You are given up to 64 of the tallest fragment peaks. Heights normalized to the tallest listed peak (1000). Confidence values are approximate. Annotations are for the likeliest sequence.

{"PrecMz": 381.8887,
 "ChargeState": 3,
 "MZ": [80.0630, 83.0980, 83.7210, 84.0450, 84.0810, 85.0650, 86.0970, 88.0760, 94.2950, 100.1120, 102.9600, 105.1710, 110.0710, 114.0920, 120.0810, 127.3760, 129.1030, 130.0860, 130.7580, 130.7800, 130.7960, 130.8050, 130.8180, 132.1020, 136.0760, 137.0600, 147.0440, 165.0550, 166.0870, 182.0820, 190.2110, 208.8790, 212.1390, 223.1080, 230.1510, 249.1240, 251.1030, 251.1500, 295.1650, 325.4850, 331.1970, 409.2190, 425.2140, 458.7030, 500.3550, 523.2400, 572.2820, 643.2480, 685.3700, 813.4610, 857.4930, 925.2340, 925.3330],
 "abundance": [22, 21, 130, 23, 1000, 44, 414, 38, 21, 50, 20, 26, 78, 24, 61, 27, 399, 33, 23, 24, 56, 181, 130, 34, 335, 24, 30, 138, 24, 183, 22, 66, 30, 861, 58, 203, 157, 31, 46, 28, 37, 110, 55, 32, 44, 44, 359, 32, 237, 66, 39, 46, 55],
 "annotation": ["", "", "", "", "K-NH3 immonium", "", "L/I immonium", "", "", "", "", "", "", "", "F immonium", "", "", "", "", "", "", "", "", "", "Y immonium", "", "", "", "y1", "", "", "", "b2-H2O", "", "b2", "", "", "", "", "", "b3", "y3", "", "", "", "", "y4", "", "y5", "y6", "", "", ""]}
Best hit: KTTKLYSRF
Match probability: 99%
Modifications: none; Molecular formula: C53H86N14O14; Calculated monoisotopic mass: 1142.6448 Da; Bond coverage: 6 of 8; Source protein: Pre-mRNA-processing factor 17 (CDC40, O60508); Location: 538-546; Observed mass: 1142.644 Da; Stretches of unproven order: K1-T2, S7-R8

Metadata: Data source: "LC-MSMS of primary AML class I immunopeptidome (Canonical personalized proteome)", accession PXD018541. Sample species: Homo sapiens. Recorded for this sample: material: leukemic blasts; clinical group: acute myeloid leukemia; extract: MHC class I peptides. Proteolytic digestion was not part of the sample preparation. Instrument: Q Exactive HF.